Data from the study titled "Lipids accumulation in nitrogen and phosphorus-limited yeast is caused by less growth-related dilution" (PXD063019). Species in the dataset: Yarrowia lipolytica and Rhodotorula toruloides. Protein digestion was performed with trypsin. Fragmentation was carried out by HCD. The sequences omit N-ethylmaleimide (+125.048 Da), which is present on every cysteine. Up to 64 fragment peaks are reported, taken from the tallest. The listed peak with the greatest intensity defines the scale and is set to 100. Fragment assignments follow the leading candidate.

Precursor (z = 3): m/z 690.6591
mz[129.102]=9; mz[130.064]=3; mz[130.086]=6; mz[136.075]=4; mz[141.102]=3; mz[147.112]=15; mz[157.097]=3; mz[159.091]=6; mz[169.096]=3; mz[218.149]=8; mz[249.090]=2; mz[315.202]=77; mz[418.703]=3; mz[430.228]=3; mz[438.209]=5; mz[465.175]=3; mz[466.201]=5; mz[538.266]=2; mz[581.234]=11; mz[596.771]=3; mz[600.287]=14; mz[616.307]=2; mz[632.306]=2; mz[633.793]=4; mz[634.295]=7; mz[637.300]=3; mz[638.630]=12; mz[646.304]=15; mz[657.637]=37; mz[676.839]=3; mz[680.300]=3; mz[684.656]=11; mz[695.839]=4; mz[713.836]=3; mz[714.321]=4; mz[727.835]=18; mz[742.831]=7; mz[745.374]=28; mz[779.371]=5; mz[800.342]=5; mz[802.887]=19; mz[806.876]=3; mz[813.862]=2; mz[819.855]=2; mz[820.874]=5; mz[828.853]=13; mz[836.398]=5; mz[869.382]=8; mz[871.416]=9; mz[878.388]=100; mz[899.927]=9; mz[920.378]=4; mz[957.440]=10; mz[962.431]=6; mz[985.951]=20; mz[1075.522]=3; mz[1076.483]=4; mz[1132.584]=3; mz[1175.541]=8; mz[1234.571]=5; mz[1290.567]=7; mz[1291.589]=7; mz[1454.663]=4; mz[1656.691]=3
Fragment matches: 147.112 is y1; 218.149 is y2; 315.202 is y3; 430.228 is y4; 616.307 is y5; 779.371 is y6; 1234.571 is y11; 695.839 is y12^2; 745.374 is y13^2; 802.887 is y14^2; 871.416 is y15^2; 899.927 is y16^2; 600.287 is y16^3; 957.440 is y17^2; 638.630 is y17^3; 985.951 is y18^2; 657.637 is y18^3; 157.097 is b2; 466.201 is b5; 581.234 is b6; 680.300 is b7; 836.398 is b8; 418.703 is b8^2; 1075.522 is b11; 538.266 is b11^2; 1291.589 is b13; 646.304 is b13^2; 1454.663 is b14; 727.835 is b14^2; 820.874 is b15^2; 878.388 is b16^2; 962.431 is b18^2; 130.086 is y1-17; 637.300 is b13-18^2; 869.382 is b16-18^2; 129.102 is a2; 438.209 is a5; 684.656 is prec-18^3; 141.102 is internal-PA-28; 169.096 is internal-PA; 465.175 is internal-YWD; 136.075 is imm. Y; 159.091 is imm. W
Top candidate: VGDGHDVRPAASEYWDPAK
Confidence in the match: confident
Modifications: none
Chemical formula: C91H132N26O30
Theoretical neutral mass: 2068.9603 Da
Matched intensity: 85%
Cleavages seen: 15 of 18
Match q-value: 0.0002
Protein: Carbamoyl phosphate synthase arginine-specific small chain (FGENESH: predicted gene_3.481, A0A0K3C8U1)
Residues: 181-199
Observed mass: 2068.955 Da
Termini: one end was not made by the enzyme
Order taken from the database: P9-A11, S12-E13